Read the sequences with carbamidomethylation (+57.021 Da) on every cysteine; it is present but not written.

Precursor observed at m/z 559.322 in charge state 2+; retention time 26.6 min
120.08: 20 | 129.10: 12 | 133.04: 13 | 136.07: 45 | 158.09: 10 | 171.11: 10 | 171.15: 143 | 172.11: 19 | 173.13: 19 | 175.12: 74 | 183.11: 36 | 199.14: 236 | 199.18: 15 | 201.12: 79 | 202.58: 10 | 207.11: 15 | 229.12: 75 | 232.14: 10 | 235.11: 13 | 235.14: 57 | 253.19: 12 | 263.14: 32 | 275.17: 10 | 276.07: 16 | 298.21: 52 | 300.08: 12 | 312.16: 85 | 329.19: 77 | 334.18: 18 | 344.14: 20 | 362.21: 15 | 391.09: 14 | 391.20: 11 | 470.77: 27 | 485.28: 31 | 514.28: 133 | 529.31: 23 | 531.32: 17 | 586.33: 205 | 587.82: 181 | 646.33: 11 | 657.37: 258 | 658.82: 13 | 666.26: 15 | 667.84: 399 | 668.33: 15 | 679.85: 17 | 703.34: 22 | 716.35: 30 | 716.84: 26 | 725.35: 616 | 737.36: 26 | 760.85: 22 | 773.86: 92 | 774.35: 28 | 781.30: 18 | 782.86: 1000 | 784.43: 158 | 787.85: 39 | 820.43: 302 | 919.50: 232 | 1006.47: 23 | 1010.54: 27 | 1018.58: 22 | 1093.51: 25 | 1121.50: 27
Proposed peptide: VVVYAGGPTVR
How sure: 99%
Could also be: -
Modified residues: none
Calculated monoisotopic mass: 1116.6291 Da
Intensity explained: 32%
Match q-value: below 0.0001
Source protein: TATA-binding protein-associated factor MOT1 (MOT1, P32333)
Protein positions: 1360-1370
Protein's organism: Saccharomyces cerevisiae
Observed mass: 1116.629 Da
Fragment ions:
mz,ion
820.43,y8
657.37,y7
199.14,b2
919.50,y9
586.33,y6
171.15,a2
329.19,y7 2+
175.12,y1
298.21,b3
136.07,immonium Y
529.31,y5
1018.58,y10
334.18,VYA internal
362.21,VVY internal
158.09,y1-NH3

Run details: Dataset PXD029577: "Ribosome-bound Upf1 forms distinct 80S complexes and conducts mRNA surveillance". This one is from Saccharomyces cerevisiae. Conditions of this sample: method: Orbitrap Fusion Lumos, C-terminal FLAG tag dataset. For digestion, trypsin was used.